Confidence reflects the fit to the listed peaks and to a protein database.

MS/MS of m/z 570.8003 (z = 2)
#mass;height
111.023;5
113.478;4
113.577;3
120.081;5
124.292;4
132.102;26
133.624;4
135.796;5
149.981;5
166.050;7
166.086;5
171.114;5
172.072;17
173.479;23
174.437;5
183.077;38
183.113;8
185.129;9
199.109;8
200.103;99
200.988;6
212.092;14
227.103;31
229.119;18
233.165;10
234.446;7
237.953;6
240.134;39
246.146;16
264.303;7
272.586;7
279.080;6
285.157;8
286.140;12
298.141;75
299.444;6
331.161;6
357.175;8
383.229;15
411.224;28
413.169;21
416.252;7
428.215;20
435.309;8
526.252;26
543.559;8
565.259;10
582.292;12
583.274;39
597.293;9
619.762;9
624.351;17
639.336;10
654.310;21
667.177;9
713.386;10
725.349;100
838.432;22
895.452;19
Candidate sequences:
- AQLDPEALGNI: near certain, 99%
Monoisotopic mass: 1139.5823 Da
Precursor mass error: +3.3 ppm
Bond coverage: 7 of 10
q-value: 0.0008
Taxon: Homo sapiens
Stretches of unproven order: A1-Q2, L3-D4, P5-E6
Annotation:
y1: 132.102
int(LG): 171.114
int(GN): 172.072
b2-NH3: 183.077
int(AL): 185.129
int(PE-CO): 199.109
b2: 200.103
int(PE): 227.103
y2-NH3: 229.119
y2: 246.146
y3-H2O: 285.157
y3-NH3: 286.140
int(PEA): 298.141
int(QLD): 357.175
int(PEAL): 411.224
int(DPEA): 413.169
y4: 416.252
b4: 428.215
int(PEALGN): 582.292
b6: 654.310
y7: 713.386
b7: 725.349
b8: 838.432
b9: 895.452

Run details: Organism of origin: Homo sapiens. Conditions of this sample: run type: fraction series; strain: SK-N-MC expressing HLA-A*02:01; material: cells; health: Ewing sarcoma; treatment: untreated; extract: HLA class I peptides (bb7.2 immunoprecipitation); fraction: 1. A protease was not used on the sample before the peptides were measured. The mass spectrometer used for acquisition was Orbitrap Fusion.